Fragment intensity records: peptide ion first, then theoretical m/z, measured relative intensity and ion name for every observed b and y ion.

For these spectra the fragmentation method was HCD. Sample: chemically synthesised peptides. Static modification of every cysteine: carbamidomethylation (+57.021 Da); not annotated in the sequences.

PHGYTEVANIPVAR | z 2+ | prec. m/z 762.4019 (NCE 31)
1426.744,20 (y13);1289.685,1000 (y12);1232.663,190 (y11);1082.526,70 (b10);1069.600,310 (y10);969.442,20 (b9);968.552,160 (y9);855.400,40 (b8);839.510,170 (y8);784.362,80 (b7);
740.441,240 (y7);713.875,770 (y13(2+));685.294,70 (b6);669.404,90 (y6);556.251,30 (b5);555.361,30 (y5);455.204,90 (b4);442.277,280 (y4);292.140,130 (b3);246.156,30 (y2);
235.119,890 (b2);175.119,90 (y1)

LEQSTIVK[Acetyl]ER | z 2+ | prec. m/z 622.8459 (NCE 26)
1131.600,60 (y9);1002.558,760 (y8);874.499,1000 (y7);787.467,540 (y6);771.425,10 (b7);686.420,580 (y5);672.356,40 (b6);573.336,940 (y4);566.304,40 (y9(2+));559.272,70 (b5);
501.783,330 (y8(2+));474.267,500 (y3);458.225,80 (b4);437.753,20 (y7(2+));371.193,280 (b3);343.713,10 (y5(2+));304.162,160 (y2);243.134,540 (b2);175.119,70 (y1)

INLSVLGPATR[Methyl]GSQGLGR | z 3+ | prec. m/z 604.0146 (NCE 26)
848.976,240 (y17(2+));791.955,760 (y16(2+));735.413,970 (y15(2+));697.424,10 (b7);691.897,430 (y14(2+));642.363,1000 (y13(2+));640.403,30 (b6);585.821,1000 (y12(2+));557.310,260 (y11(2+));527.319,70 (b5);
428.250,40 (b4);341.218,110 (b3);228.134,420 (b2)

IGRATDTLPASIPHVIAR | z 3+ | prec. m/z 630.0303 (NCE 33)
1196.663,60 (b12);1083.579,130 (b11);1060.626,190 (y10);996.547,20 (b10);963.573,70 (y9);892.536,120 (y8);828.457,460 (b8);805.504,40 (y7);715.373,280 (b7);692.420,1000 (y6);
614.326,130 (b6);595.367,80 (y5);530.817,100 (y10(2+));482.290,10 (y9(2+));463.259,20 (b9(2+));458.309,120 (y4);414.732,30 (b8(2+));359.240,50 (y3);346.714,300 (y6(2+));298.187,120 (y5(2+));
246.156,20 (y2);175.119,90 (y1)

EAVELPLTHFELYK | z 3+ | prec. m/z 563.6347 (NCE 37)
1260.699,20 (y10);1147.615,320 (y9);1050.562,190 (y8);937.478,540 (y7);836.430,320 (y6);699.371,310 (y5);630.853,110 (y10(2+));574.311,1000 (y9(2+));552.303,150 (y4);525.785,120 (y8(2+));
469.243,220 (y7(2+));429.198,10 (b4);423.260,130 (y3);418.719,160 (y6(2+));310.176,310 (y2);300.155,80 (b3);201.087,370 (b2);147.113,350 (y1)

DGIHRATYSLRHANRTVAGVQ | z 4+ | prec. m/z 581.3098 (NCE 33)
1039.044,11 (b19(2+));786.424,23 (y14(2+));736.402,11 (y20(3+));726.054,494 (b20(3+));717.395,828 (y19(3+));704.892,11 (y13(2+));693.031,954 (b19(3+));679.700,195 (y18(3+));674.024,103 (b18(3+));650.337,69 (b6);
635.836,34 (b11(2+));634.013,34 (y17(3+));583.640,23 (b15(3+));581.980,46 (y16(3+));376.196,11 (b7(2+));325.672,11 (b6(2+));290.154,23 (b5(2+));246.145,46 (y2);173.056,11 (b2);147.076,1000 (y1)

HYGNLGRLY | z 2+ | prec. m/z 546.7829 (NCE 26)
955.500,780 (y8);911.485,20 (b8);792.436,1000 (y7);735.415,70 (y6);621.372,50 (y5);585.278,20 (b5);508.288,50 (y4);472.194,20 (b4);456.246,50 (b8(2+));399.704,40 (b7(2+));
358.151,10 (b3);301.130,410 (b2);295.165,10 (y2);182.081,30 (y1)

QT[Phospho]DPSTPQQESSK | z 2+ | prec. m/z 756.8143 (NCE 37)
1088.522,330 (y10);991.469,110 (y9);904.437,180 (y8);803.389,1000 (y7);706.337,70 (y6);578.278,120 (y5);450.219,100 (y4);321.177,120 (y3);234.145,90 (y2);147.113,50 (y1)

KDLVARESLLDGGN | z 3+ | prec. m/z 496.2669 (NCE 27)
1012.579,50 (b9);677.870,950 (b13(2+));649.359,300 (b12(2+));622.336,20 (y12(2+));620.848,590 (b11(2+));563.335,510 (b10(2+));506.793,410 (b9(2+));475.215,10 (y5);456.282,20 (b4);450.251,50 (b8(2+));
362.131,80 (y4);357.213,30 (b3);247.104,80 (y3);244.129,50 (b2);190.082,160 (y2);133.061,1000 (y1)

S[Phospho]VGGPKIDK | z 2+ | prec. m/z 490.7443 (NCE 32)
834.376,180 (b8);719.349,90 (b7);714.414,1000 (y7);657.393,610 (y6);600.372,210 (y5);407.245,290 (y8(2+));375.224,120 (y3);357.711,420 (y7(2+));329.200,130 (y6(2+));324.096,220 (b3);
267.074,140 (b2);262.140,210 (y2);147.113,660 (y1)

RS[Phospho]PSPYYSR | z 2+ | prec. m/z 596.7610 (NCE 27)
1018.403,70 (b8);931.371,50 (b7);869.415,1000 (y7);772.362,20 (y6);768.308,50 (b6);685.330,190 (y5);508.192,50 (b4);425.214,20 (y3);324.107,900 (b2);262.151,40 (y2);
175.119,120 (y1)

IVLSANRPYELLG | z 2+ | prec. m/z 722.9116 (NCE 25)
1256.700,644 (b11);1232.663,460 (y11);1143.616,506 (b10);1119.579,333 (y10);1032.547,138 (y9);1014.573,46 (b9);961.510,126 (y8);847.467,34 (y7);754.457,172 (b7);691.366,103 (y6);
685.396,241 (b12(2+));628.854,851 (b11(2+));616.835,92 (y11(2+));572.311,1000 (b10(2+));507.790,23 (b9(2+));484.313,23 (b5);413.276,46 (b4);326.244,149 (b3);302.207,80 (y3);213.160,678 (b2);
189.123,310 (y2)